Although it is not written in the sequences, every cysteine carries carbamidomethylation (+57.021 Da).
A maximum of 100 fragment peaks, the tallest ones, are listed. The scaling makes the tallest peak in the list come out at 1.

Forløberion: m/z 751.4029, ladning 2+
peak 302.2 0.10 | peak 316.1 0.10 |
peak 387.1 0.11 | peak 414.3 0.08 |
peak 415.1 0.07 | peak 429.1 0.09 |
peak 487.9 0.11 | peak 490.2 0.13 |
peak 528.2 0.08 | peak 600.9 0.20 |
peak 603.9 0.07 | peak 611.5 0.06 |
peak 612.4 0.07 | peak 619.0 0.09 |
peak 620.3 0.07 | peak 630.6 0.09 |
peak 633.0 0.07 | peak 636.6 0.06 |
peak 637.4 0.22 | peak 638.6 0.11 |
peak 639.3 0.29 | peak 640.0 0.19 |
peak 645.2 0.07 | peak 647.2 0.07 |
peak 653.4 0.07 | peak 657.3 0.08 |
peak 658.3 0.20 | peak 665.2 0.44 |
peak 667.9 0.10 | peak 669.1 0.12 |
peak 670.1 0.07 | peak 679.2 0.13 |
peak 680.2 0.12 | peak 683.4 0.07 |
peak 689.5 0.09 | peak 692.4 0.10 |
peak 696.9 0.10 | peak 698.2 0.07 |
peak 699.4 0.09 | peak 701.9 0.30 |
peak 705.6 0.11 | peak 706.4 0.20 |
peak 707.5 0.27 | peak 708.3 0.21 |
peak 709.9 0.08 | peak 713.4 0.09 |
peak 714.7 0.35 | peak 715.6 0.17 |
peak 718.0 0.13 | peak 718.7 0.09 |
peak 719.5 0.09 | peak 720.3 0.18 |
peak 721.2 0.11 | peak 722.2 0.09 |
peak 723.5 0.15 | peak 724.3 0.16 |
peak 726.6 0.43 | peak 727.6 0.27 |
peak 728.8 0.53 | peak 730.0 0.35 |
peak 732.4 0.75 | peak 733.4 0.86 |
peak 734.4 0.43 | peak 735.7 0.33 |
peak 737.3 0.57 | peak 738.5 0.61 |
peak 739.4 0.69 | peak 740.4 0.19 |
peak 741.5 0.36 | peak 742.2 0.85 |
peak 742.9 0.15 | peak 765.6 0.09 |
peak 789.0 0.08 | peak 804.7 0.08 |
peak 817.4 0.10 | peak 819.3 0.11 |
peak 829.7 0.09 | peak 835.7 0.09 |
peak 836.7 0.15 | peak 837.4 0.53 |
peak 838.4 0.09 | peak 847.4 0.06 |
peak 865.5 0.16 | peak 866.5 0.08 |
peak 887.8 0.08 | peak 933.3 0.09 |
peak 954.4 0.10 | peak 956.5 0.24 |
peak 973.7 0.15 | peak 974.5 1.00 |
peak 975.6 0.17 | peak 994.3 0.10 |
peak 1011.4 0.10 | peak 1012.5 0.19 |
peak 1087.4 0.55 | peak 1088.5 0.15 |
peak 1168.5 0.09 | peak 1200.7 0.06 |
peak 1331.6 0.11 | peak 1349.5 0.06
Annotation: y2 +YK(+6.02) = 316.1 | y4 +SS = 490.2 | y5 +F = 637.4 | y7 +SI = 837.4 | y8 +H = 974.5 | y8^2 = 487.9 | y9 +L = 1087.4 | y10 +I = 1200.7 | y10^2 = 600.9 | y11^2 +D = 658.3 | y12^2 +S = 701.9 | b3 +VSD = 302.2 | b5 +IL = 528.2 | b6 +H = 665.2 | b8 +SI = 865.5 | b9 +F = 1012.5 | b12 +SSY = 1349.5 | y5-NH3 = 620.3 | b6-H2O = 647.2 | b8-H2O = 847.4 | b11-H2O = 1168.5 | b12-H2O = 1331.6 | p-H2O^2 = 742.2 | y7+i = 838.4 | b8+i = 866.5 | y8+i = 975.6 | y9+i = 1088.5
Putative peptide: VSDILHSIFSSYK(+6.02) - 99%
Mods: a heavy SILAC label on K13
Molecular formula: C63[13C]6H106N16O21
Theoretical neutral mass: 1500.7920 Da
Measured neutral mass: 1500.791 Da

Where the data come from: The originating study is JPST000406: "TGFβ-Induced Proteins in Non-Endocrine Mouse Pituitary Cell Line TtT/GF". This one is from Mus musculus. The sample: strain: TtT/GF; material: cultured cells; silac mix: vehicle (light) and TGFβ (heavy); fraction: fraction 15. The protein sample was treated with trypsin for digestion. Measured on LTQ Orbitrap. MS2 resolution: low (0.5 m/z tolerance).